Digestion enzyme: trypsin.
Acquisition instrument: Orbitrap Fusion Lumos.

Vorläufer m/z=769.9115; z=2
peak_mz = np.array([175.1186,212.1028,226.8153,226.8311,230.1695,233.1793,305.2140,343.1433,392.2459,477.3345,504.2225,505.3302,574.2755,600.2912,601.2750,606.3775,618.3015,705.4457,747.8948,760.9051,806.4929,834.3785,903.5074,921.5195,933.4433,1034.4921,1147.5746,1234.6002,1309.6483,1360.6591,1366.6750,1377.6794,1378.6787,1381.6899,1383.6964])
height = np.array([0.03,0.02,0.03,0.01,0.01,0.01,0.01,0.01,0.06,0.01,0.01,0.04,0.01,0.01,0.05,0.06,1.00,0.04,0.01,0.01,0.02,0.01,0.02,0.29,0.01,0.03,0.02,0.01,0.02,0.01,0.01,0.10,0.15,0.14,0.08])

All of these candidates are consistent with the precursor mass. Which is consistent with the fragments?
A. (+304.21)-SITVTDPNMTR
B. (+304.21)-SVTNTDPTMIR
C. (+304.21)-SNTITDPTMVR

It's A: (+304.21)-SITVTDPNMTR.

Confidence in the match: high
Annotated peaks: y1+ +R 175.1186 | y5+ 618.3015 | y7+ +TD 834.3785 | y8+ +V 933.4433 | y9+ +T 1034.4921 | y10+ +I 1147.5746 | b1+ +(+304.21)-S 392.2459 | b2+ +I 505.3302 | b3+ +T 606.3775 | b4+ +V 705.4457 | b5+ +T 806.4929 | b6+ +D 921.5195 | y4-NH3+ 504.2225 | y5-H2O+ 600.2912 | y5-NH3+ 601.2750 | b6-H2O+ 903.5074 | a2+ 477.3345 | prec-H2O++ 760.9051 | int PN 212.1028 | int PNM 343.1433 | tag ion 305.2140